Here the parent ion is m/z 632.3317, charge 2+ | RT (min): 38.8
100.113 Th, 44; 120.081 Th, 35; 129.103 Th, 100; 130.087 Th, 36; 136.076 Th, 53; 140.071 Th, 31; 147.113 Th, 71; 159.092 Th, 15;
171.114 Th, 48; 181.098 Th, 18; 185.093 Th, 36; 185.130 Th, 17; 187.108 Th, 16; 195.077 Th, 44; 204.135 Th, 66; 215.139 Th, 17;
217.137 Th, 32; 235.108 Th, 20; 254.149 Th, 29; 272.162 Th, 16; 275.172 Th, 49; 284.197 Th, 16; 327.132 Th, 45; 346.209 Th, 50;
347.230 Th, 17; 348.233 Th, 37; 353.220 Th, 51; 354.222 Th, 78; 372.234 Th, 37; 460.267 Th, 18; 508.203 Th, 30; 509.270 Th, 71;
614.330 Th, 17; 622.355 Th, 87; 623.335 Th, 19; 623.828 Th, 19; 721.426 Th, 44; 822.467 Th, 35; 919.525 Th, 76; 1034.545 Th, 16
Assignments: 129.103 y(1)-H2O+; 622.355 y(6)+; 919.525 y(9)+; 509.270 y(5)+; 147.113 y(1)+; 204.135 y(2)+; 136.076 imm Y; 346.209 y(4)+; 275.172 y(3)+; 327.132 b(3)-H2O+; 721.426 y(7)+; 130.087 y(1)-NH3+; 822.467 y(8)+; 235.108 int. YA; 460.267 y(9)++; 1034.545 y(10)+; 187.108 y(2)-NH3+
Interpretation: QTDPTVLYAAGK
Posterior probability: 0.99
Next best: -
Monoisotopic mass: 1262.6507 Da
Error: -1.4 ppm
Share of listed intensity explained: 55%
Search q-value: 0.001
Protein: Endolytic murein transglycosylase (mltG, A0AAP7N5E5)
Residues the ladder does not order: Q1-T2

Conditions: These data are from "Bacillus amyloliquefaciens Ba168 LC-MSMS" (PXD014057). The biological source of the sample is Bacillus amyloliquefaciens. Shotgun proteomic profiling of the secreted proteins of the biocontrol strain Bacillus amyloliquefaciens Ba168 to identify antimicrobial proteins active against apple blue mold (Penicillium expansum). A single culture supernatant protein sample was analysed; no comparative groups. Recorded for this sample: strain: Ba168 (CGMCC 6462); material: culture supernatant proteins; medium: inorganic nitrogen medium (glucose, ammonium sulfate); time: 72 h; extract: ammonium sulfate precipitate, tryptic digest. The digestion used trypsin. The mass spectrometer was Q Exactive.